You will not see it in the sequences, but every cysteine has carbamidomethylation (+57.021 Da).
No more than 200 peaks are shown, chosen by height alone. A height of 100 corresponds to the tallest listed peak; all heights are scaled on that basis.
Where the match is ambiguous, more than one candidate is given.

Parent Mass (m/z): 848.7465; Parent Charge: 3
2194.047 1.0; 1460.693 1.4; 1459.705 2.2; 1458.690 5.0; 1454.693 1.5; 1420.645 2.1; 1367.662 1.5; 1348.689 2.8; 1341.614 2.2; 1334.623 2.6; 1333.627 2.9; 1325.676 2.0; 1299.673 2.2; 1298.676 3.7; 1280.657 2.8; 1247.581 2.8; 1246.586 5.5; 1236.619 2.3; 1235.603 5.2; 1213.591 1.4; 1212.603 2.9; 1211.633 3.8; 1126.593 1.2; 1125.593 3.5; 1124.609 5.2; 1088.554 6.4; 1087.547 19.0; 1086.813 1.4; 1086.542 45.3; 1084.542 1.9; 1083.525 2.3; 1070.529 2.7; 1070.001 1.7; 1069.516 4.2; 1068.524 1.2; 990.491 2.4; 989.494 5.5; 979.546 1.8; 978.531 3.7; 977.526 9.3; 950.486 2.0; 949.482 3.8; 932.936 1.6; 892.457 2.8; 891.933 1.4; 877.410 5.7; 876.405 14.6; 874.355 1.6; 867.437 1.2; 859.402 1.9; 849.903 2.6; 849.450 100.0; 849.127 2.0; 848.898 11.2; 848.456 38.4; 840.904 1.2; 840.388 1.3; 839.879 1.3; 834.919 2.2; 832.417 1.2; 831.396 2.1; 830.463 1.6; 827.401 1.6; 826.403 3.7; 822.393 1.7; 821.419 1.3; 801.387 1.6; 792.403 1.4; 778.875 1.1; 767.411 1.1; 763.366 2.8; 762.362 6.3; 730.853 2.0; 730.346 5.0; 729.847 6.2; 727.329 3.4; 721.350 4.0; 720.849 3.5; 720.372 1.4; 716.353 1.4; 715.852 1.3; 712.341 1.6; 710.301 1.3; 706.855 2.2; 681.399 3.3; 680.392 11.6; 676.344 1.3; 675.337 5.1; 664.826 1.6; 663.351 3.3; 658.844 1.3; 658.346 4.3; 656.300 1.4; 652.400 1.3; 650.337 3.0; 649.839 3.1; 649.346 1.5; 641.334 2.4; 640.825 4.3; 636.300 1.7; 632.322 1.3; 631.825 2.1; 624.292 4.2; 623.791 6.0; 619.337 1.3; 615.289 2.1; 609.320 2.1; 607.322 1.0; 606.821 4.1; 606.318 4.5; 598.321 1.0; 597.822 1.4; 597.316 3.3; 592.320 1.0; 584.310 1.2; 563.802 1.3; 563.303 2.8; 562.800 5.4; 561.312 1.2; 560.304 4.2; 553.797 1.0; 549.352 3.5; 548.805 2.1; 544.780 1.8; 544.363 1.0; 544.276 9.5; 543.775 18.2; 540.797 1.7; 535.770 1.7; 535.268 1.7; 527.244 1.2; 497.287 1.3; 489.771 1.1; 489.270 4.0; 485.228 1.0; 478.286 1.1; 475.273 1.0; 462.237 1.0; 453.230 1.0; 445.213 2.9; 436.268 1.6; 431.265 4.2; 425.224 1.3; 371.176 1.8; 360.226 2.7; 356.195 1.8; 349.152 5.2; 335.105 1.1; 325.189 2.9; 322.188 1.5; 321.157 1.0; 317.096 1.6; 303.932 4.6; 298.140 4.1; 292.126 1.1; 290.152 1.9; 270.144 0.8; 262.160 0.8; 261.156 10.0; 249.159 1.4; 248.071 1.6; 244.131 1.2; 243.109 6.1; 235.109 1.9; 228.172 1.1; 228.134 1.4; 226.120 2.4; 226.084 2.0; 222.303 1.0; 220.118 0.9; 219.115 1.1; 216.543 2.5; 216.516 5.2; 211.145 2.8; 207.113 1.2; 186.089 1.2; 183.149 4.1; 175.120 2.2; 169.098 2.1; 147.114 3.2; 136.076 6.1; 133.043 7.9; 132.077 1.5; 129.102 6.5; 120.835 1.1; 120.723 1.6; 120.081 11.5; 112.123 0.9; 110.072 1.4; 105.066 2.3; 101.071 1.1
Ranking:
#1 VKAHIMPAEFSSCPLNSDEAVNK [99%]
Modifications: only the fixed ones; Elemental formula: C109H174N30O36S2; Monoisotopic mass: 2543.2148 Da; Precursor error: +1.1 ppm; Share of listed intensity explained: 54%; Neutral mass: 2543.218 Da
Interpreted peaks: 147.11 (y(1) +K), 261.16 (y(2) +N), 360.23 (y(3) +V), 431.27 (y(4) +A), 560.30 (y(5) +E), 675.34 (y(6) +D), 762.36 (y(7) +S), 876.41 (y(8) +N), 989.49 (y(9) +L), 1086.54 (y(10) +P), 543.78 (y(10)²⁺), 1246.59 (y(11) +C), 623.79 (y(11)²⁺), 1333.63 (y(12) +S), 1420.65 (y(13) +S), 932.94 (y(17)²⁺), 228.17 (b(2) +VK), 436.27 (b(4) +AH), 549.35 (b(5) +I), 680.39 (b(6) +M), 977.53 (b(9) +PAE), 489.27 (b(9)²⁺), 1124.61 (b(10) +F), 562.80 (b(10)²⁺), 1211.63 (b(11) +S), 606.32 (b(11)²⁺), 1298.68 (b(12) +S), 649.84 (b(12)²⁺), 1458.69 (b(13) +C), 729.85 (b(13)²⁺), 834.92 (b(15)²⁺ +PL), 891.93 (b(16)²⁺ +N), 129.10 (y(1)-H2O), 244.13 (y(2)-NH3), 1068.52 (y(10)-H2O), 1069.52 (y(10)-NH3), 535.27 (y(10)-NH3²⁺), 615.29 (y(11)-NH3²⁺), 839.88 (y(15)-H2O²⁺), 211.15 (b(2)-NH3), 830.46 (b(8)-H2O), 553.80 (b(10)-H2O²⁺), 597.32 (b(11)-H2O²⁺), 1280.66 (b(12)-H2O), 640.83 (b(12)-H2O²⁺), 720.85 (b(13)-H2O²⁺), 721.35 (b(13)-NH3²⁺), 826.40 (b(15)-NH3²⁺), 652.40 (a(6)), 169.10 (int(PA)), 207.11 (int(FS-CO)), 228.13 (int(LN)), 235.11 (int(FS)), 248.07 (int(SC)), 298.14 (int(PAE)), 322.19 (int(AHI)), 325.19 (int(PLN)), 335.11 (int(SSC)), 371.18 (int(CPL)), 445.21 (int(PAEF)), 453.23 (int(AHIM)), 527.24 (int(PLNSD)), 110.07 (Imm-H), 120.08 (Imm-F), 133.04 (Imm-C(cam)), 262.16 (y(2) iso1), 489.77 (b(9)²⁺ iso1), 535.77 (y(10)-NH3²⁺ iso1), 544.28 (y(10)²⁺ iso1), 544.78 (y(10)²⁺ iso2), 561.31 (y(5) iso1), 563.30 (b(10)²⁺ iso1), 563.80 (b(10)²⁺ iso2), 597.82 (b(11)-H2O²⁺ iso1), 598.32 (b(11)-H2O²⁺ iso2), 606.82 (b(11)²⁺ iso1), 607.32 (b(11)²⁺ iso2), 624.29 (y(11)²⁺ iso1), 650.34 (b(12)²⁺ iso1), 676.34 (y(6) iso1), 681.40 (b(6) iso1), 730.35 (b(13)²⁺ iso1), 730.85 (b(13)²⁺ iso2), 763.37 (y(7) iso1), 840.39 (y(15)-H2O²⁺ iso1), 877.41 (y(8) iso1), 978.53 (b(9) iso1), 990.49 (y(9) iso1), 1087.55 (y(10) iso1), 1088.55 (y(10) iso2), 1247.58 (y(11) iso1), 1299.67 (b(12) iso1), 1334.62 (y(12) iso1), 1459.71 (b(13) iso1)

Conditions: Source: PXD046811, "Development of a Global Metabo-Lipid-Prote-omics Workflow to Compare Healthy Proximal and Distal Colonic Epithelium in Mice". The material is from Mus musculus. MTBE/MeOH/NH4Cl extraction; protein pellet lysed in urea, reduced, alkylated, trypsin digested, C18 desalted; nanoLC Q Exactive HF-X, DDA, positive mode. Experimental condition: genotype: wild type; health: healthy. Digestion: trypsin. The instrument was Q Exactive HF-X, and the fragmentation method was HCD.